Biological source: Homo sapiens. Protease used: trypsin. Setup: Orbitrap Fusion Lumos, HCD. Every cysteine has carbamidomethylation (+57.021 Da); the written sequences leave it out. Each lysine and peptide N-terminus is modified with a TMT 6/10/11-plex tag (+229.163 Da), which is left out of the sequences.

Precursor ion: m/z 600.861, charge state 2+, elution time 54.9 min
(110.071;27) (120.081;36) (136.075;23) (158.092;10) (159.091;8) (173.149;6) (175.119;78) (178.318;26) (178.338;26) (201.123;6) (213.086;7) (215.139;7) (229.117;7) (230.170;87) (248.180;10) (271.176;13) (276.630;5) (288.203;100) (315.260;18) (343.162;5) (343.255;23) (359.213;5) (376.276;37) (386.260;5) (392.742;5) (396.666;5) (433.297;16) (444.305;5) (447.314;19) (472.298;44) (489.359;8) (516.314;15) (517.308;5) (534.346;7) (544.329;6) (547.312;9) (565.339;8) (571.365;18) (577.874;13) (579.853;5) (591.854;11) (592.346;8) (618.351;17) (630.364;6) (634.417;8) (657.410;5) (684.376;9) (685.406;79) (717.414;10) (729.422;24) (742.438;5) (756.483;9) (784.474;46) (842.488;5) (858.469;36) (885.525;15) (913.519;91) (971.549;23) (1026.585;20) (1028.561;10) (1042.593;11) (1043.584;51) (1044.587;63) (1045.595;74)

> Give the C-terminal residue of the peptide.
It is arginine (R).

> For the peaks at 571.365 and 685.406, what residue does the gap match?
The gap equals 114.041 and corresponds to asparagine (N), which has a residue mass of 114.043.

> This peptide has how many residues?
8 residues.

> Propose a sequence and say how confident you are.
IEVNVELR (99%)

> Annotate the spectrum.
  175.119 y1
  288.203 y2
  516.314 y4
  630.364 y5
  729.422 y6
  858.469 y7
  343.255 b1
  472.298 b2
  571.365 b3
  685.406 b4
  784.474 b5
  913.519 b6
  158.092 y1-NH3
  271.176 y2-NH3
  315.260 a1
  444.305 a2
  657.410 a4
  756.483 a5
  885.525 a6
  591.854 parent-H2O++
  592.346 parent-NH3++
  201.123 int(EV-CO)
  229.117 int(EV)
  343.162 int(EVN)
  230.170 intact tag

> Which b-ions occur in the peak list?
b1, b2, b3, b4, b5 and b6.

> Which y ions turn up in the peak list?
y1, y2, y4, y5, y6 and y7.

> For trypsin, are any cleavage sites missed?
No site was missed.

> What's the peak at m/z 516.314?
You are looking at y4 at m/z 516.314, which corresponds to the last 4 residues (VELR), charge 1+.